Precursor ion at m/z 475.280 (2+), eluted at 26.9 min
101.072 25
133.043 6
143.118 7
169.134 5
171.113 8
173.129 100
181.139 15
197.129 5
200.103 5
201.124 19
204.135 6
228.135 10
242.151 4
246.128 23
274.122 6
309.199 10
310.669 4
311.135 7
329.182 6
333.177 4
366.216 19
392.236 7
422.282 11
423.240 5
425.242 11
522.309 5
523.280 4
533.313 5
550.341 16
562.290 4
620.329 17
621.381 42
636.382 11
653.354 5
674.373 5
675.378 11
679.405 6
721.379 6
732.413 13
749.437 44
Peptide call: SLQAQLQR[Label:13C(6)] (99%)
PTMs: a heavy SILAC label on R8
Chemical formula: C33[13C]6H70N14O13
Monoisotopic mass: 948.5448 Da
Share of listed intensity explained: 60%
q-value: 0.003
Organism: Homo sapiens
Observed mass: 948.545 Da
Marked peaks:
101.072 25 imm(Q)
133.043 6 unassigned
143.118 7 unassigned
169.134 5 unassigned
171.113 8 unassigned
173.129 100 a2
181.139 15 y1
197.129 5 unassigned
200.103 5 int. QA
201.124 19 b2
204.135 6 unassigned
228.135 10 unassigned
242.151 4 int. LQ
246.128 23 unassigned
274.122 6 unassigned
309.199 10 y2
310.669 4 unassigned
311.135 7 unassigned
329.182 6 b3
333.177 4 unassigned
366.216 19 unassigned
392.236 7 unassigned
422.282 11 y3
423.240 5 unassigned
425.242 11 unassigned
522.309 5 unassigned
523.280 4 unassigned
533.313 5 y4-17
550.341 16 y4
562.290 4 unassigned
620.329 17 unassigned
621.381 42 y5
636.382 11 unassigned
653.354 5 unassigned
674.373 5 unassigned
675.378 11 unassigned
679.405 6 unassigned
721.379 6 unassigned
732.413 13 y6-17
749.437 44 y6

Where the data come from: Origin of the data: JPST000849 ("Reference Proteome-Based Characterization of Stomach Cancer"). The origin of the sample is Homo sapiens. Sample conditions: strain: MKN-74; material: cells; health: stomach cancer; fraction: fraction 7. Protein digestion was performed with trypsin. Instrument used: Q Exactive. Fragmentation used: HCD.